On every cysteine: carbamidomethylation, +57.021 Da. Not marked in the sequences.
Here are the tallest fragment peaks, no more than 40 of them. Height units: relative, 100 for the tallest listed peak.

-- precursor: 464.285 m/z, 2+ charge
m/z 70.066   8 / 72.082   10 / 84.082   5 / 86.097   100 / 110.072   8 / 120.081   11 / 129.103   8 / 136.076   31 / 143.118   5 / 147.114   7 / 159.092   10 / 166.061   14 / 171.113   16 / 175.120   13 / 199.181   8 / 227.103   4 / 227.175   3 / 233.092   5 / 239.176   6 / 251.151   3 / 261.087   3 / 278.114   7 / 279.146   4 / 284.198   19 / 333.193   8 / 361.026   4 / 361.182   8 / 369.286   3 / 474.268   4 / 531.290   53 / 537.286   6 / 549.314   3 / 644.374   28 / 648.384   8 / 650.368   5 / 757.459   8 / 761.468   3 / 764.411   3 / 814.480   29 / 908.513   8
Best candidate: IGLLGLGER
Estimated probability: 99%
Calculated mass: 926.5549 Da | Cleavages seen: 7 of 8 | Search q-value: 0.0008 | Protein: 5'-nucleotidase (SMACR_07294, A0A8S8ZNS7) | Taxon: Sordaria macrospora
Matched peaks:
m/z 70.066   8 <n/a> / 72.082   10 <n/a> / 84.082   5 <n/a> / 86.097   100 <Imm-L/I> / 110.072   8 <n/a> / 120.081   11 <n/a> / 129.103   8 <n/a> / 136.076   31 <n/a> / 143.118   5 <a(2)> / 147.114   7 <n/a> / 159.092   10 <n/a> / 166.061   14 <n/a> / 171.113   16 <b(2)> / 175.120   13 <y(1)> / 199.181   8 <int. LL-CO> / 227.103   4 <n/a> / 227.175   3 <int. LL> / 233.092   5 <n/a> / 239.176   6 <n/a> / 251.151   3 <n/a> / 261.087   3 <n/a> / 278.114   7 <n/a> / 279.146   4 <n/a> / 284.198   19 <b(3)> / 333.193   8 <n/a> / 361.026   4 <n/a> / 361.182   8 <y(3)> / 369.286   3 <n/a> / 474.268   4 <y(4)> / 531.290   53 <y(5)> / 537.286   6 <n/a> / 549.314   3 <n/a> / 644.374   28 <y(6)> / 648.384   8 <n/a> / 650.368   5 <n/a> / 757.459   8 <y(7)> / 761.468   3 <n/a> / 764.411   3 <n/a> / 814.480   29 <y(8)> / 908.513   8 <n/a>

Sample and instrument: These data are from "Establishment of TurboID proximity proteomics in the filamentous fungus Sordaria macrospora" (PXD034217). The specimen is from Sordaria macrospora. Sample details: material: mycelium; medium: Sordaria Westergaard's medium with 50 nM biotin and 40 mg/L arginine; time: 4 days growth; treatment: biotin boost 10 µM, 30 min; extract: biotin affinity purification (Strep-Tactin). Digestion: trypsin. Instrument of acquisition: Q Exactive HF. Fragments with a clear isotope pattern were recalculated as singly charged ions.